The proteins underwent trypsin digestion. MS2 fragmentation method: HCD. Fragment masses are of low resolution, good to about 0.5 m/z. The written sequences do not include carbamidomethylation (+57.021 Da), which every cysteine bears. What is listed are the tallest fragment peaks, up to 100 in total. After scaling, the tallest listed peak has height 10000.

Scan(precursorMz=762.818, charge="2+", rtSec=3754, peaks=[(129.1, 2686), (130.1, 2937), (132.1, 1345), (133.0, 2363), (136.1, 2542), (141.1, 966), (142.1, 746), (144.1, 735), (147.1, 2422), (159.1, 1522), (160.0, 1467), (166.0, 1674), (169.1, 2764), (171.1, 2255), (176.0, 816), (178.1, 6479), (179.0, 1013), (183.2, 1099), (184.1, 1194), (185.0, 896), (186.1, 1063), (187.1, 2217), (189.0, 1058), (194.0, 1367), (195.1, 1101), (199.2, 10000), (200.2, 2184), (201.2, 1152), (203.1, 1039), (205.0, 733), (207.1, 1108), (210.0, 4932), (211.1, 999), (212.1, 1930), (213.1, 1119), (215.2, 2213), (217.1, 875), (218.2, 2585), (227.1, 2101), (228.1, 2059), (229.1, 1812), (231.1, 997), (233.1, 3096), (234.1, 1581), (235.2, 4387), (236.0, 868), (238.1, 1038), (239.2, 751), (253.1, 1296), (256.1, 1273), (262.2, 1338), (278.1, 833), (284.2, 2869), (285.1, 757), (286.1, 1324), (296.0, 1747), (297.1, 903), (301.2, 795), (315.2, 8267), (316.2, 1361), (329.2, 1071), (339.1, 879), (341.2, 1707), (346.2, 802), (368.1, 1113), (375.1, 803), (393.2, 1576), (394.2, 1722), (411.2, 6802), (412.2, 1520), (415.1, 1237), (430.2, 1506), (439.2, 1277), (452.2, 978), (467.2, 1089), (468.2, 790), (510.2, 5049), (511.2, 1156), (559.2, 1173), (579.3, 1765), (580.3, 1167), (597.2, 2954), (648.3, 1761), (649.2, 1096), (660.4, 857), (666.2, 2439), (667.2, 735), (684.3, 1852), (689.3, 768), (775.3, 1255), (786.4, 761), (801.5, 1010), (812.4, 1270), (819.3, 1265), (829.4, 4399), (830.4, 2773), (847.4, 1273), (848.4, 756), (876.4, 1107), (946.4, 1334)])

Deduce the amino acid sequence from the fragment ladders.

The 2+ precursor at m/z 762.818 corresponds to a neutral mass of 1523.621 Da.

With water plus a proton (19.018) as the starting point, the y ladder from the C-terminus reads:
y1 132.1: +113.1 = L/I
y2 233.1: +101.0 = T
y3 393.2: +160.1 = C(+57.02)
Taking the last y ion from MH+ leaves 1131.4 = a gap that this step does not resolve

b series (read from the N-terminus; start 1.007, a proton):
b? 159.1: +158.1 = possibly A + S, or G + T
b? 296.0: +136.9 = H
b? 411.2: +115.2 = D
b? 510.2: +99.0 = V
b? 597.2: +87.0 = S
b? 684.3: +87.1 = S
b? 847.4: +163.1 = Y
b? 946.4: +99.0 = V

Between the cleavages of b 946.4 and y 393.2, by the precursor mass: 186.0 = possibly W, or A + D, or E + G, or S + V

So far the sequence reads <gap 158.1>HDVSSYV<gap 186.0>CTL, with masses in place of the unread parts. Each L may be isoleucine.

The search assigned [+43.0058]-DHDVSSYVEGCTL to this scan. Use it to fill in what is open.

158.1 Da is [+43.0058]-D, whose residues add up to 158.033.
186.0 Da is EG, whose residues add up to 186.064.
Whole peptide: calculated 1523.620 Da, measured 1523.621.

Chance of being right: 0.90
Fragment ions: 132.1 y1; 136.1 imm(Y); 159.1 b1; 233.1 y2; 278.1 b2-H2O; 296.0 b2; 393.2 y3; 411.2 b3; 412.2 b3 iso1; 510.2 b4; 511.2 b4 iso1; 579.3 y5 or b5-H2O; 597.2 b5; 666.2 b6-H2O; 667.2 b6-H2O iso1; 684.3 b6; 829.4 b7-H2O; 830.4 b7-H2O iso1; 847.4 b7; 848.4 b7 iso1; 946.4 b8